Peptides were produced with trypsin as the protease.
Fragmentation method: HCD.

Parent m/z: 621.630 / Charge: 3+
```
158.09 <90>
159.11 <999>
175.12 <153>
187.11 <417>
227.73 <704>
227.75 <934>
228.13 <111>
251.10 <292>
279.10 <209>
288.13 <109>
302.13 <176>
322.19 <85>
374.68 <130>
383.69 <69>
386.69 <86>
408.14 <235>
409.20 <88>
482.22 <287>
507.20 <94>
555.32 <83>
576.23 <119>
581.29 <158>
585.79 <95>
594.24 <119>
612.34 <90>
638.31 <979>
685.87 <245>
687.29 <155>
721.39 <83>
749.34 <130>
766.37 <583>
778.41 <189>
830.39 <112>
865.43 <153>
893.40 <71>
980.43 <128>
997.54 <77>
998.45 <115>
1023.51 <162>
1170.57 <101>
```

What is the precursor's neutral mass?
M = (m/z − 1.00728) × 3 = 1861.868 Da.

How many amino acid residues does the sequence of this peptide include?
Residues: 16.

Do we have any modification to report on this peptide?
Yep: carbamidomethylation on C14.

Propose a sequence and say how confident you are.
SVDYEVFGTVQGVC[+57.0215]FR
Probability correct: 0.99

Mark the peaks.
y1 at 175.12, y2 at 322.19, y3 at 482.22, y4 at 581.29, y5 at 638.31, y6 at 766.37, y6²⁺ at 383.69, y7 at 865.43, y9 at 1023.51, y10 at 1170.57, y10²⁺ at 585.79, b2 at 187.11, b3 at 302.13, b5 at 594.24, b9 at 998.45, y1-NH3 at 158.09, y6-NH3 at 749.34, b5-H2O at 576.23, b9-H2O at 980.43, a2 at 159.11, internal-VQ at 228.13, internal-DY-CO at 251.10, internal-DY at 279.10, internal-DYE at 408.14, internal-VDYE at 507.20

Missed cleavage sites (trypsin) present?
Missed sites: 0.

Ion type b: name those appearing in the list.
b2, b3, b5 and b9.